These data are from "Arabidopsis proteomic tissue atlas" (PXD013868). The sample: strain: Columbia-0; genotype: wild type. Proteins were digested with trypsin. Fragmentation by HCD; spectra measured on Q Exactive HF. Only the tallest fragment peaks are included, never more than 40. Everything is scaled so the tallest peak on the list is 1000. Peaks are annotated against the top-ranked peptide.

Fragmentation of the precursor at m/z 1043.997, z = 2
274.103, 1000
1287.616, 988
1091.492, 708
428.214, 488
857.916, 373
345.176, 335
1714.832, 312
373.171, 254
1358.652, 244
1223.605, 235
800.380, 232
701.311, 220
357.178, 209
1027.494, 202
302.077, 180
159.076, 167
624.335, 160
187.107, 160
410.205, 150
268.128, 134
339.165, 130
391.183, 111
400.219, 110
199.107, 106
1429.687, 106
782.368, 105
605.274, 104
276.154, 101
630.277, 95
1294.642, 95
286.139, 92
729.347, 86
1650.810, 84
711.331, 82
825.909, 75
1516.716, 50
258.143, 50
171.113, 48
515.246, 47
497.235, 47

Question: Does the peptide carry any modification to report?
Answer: Yes, list oxidation on M13.

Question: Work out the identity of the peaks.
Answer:
  276.154 y2
  391.183 y3
  605.274 y5
  1091.492 y9
  1287.616 y11
  1358.652 y12
  1429.687 y13
  1516.716 y14
  1714.832 y16
  857.916 y16(2+)
  159.076 b2
  274.103 b3
  373.171 b4
  729.347 b8
  800.380 b9
  258.143 y2-18
  1027.494 y9-64
  825.909 y16-64(2+)
  711.331 b8-18
  782.368 b9-18
  345.176 a4
  171.113 internal PT-28
  199.107 internal PT
  286.139 internal ADV
  357.178 internal PTSA
  428.214 internal PTSAA

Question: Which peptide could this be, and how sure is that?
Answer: SADVPTSAAPVPM(+15.99)EIDVDEK, confident

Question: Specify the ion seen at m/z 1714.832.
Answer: The signal at m/z 1714.832 is annotated y16: the last 16 residues (PTSAAPVPMEIDVDEK), charge 1+.

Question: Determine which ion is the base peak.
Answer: m/z 274.103 represents b3, namely the first 3 residues (SAD), charge 1+.

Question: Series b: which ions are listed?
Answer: b2, b3, b4, b8 and b9.